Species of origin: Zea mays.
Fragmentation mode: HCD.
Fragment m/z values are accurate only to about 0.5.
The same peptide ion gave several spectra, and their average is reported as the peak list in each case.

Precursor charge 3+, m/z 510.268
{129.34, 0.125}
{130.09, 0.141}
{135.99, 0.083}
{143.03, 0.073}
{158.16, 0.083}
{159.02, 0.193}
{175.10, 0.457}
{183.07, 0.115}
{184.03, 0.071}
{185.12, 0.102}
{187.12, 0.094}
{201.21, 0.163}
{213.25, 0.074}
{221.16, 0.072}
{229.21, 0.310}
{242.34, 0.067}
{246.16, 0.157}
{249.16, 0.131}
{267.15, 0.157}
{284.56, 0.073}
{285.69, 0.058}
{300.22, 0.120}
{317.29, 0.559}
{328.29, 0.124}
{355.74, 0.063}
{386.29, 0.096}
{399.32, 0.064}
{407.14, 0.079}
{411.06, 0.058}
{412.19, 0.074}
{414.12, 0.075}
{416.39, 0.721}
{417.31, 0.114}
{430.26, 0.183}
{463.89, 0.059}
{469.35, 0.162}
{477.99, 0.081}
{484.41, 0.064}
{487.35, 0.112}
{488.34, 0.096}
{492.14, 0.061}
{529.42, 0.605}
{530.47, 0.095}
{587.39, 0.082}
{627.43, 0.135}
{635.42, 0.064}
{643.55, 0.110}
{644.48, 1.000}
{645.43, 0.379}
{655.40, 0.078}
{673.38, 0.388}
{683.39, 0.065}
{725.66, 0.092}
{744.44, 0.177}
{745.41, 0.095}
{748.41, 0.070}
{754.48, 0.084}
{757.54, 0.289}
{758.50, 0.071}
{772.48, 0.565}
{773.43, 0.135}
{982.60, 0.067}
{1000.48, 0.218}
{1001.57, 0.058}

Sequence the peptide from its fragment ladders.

Precursor m/z 510.268, charge 3+, neutral mass 1527.782 Da.

The y ladder begins at 19.018 (water plus a proton) and is read from the C-terminus:
y1 175.10: +156.08 = R
y2 246.16: +71.06 = A
y3 317.29: +71.13 = A
y4 416.39: +99.10 = V
y5 529.42: +113.03 = L/I
y6 644.48: +115.06 = D
y7 757.54: +113.06 = L/I
The whole peptide (MH+) lies 771.25 above the last y ion, matching a gap of unknown composition

In the b series, reading runs from the N-terminus and begins at a proton (1.007):
b2 267.15: +266.14 = a gap (could be C + Y, or E + H, in either order)
b3 430.26: +163.11 = Y
b4 487.35: +57.09 = G
b5 673.38: +186.03 = W
b6 772.48: +99.10 = V
b8 1000.48: +228.00 = a gap (could be D + L/I, or E + V, or M + P, or N + N, in either order)

Partial sequence: [266.14 Da]YGWVLDLVAAR. L is written for L/I.

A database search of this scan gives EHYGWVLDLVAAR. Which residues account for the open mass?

266.14 Da is EH, whose residues add up to 266.102.
Whole peptide: calculated 1527.783 Da, measured 1527.782.

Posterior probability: 99%
Ions assigned: 158.16 is y1-NH3+, 175.10 is y1+, 229.21 is y2-NH3+, 246.16 is y2+, 249.16 is b2-H2O+, 267.15 is b2+, 300.22 is y3-NH3+, 317.29 is y3+, 399.32 is y4-NH3+, 412.19 is b3-H2O+, 416.39 is y4+, 417.31 is y4+ M+1, 430.26 is b3+, 469.35 is b4-H2O+, 487.35 is b4+, 529.42 is y5+, 530.47 is y5+ M+1, 627.43 is y6-NH3+, 644.48 is y6+, 645.43 is y6+ M+1, 655.40 is b5-H2O+, 673.38 is b5+, 757.54 is y7+, 758.50 is y7+ M+1, 772.48 is b6+, 773.43 is b6+ M+1, 982.60 is b8-H2O+, 1000.48 is b8+, 1001.57 is b8+ M+1